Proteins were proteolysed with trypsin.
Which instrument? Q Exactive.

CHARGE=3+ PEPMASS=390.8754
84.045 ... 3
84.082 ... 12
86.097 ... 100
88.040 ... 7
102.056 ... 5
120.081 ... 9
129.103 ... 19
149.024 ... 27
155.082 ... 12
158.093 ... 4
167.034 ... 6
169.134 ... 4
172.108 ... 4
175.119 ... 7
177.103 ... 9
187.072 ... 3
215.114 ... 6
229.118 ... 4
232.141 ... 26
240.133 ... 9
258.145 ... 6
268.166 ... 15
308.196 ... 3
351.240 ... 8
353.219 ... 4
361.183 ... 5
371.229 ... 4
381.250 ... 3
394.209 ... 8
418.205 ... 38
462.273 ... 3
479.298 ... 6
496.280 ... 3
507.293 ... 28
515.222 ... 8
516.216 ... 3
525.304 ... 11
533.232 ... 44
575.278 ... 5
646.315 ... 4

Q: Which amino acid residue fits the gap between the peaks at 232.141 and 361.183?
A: The separation is 129.042, consistent with glutamate (E) at residue mass 129.043.

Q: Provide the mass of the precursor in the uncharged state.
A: Applying (m/z − 1.00728) × 3 yields 1169.604 Da.

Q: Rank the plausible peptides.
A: {"EKPGLLDGEGR": 0.99}

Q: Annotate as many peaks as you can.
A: Imm-E-H2O 84.045; Imm-K-NH3 84.082; Imm-L/I 86.097; Imm-D 88.040; a1 102.056; PG internal 155.082; y1-NH3 158.093; y1 175.119; GE internal 187.072; y2-NH3 215.114; LD internal 229.118; y2 232.141; b2-H2O 240.133; b2 258.145; PGL internal 268.166; y3 361.183; PGLL internal 381.250; b4-H2O 394.209; y4 418.205; PGLLD internal 496.280; b5-H2O 507.293; y5-H2O 515.222; b5 525.304; y5 533.232; y6 646.315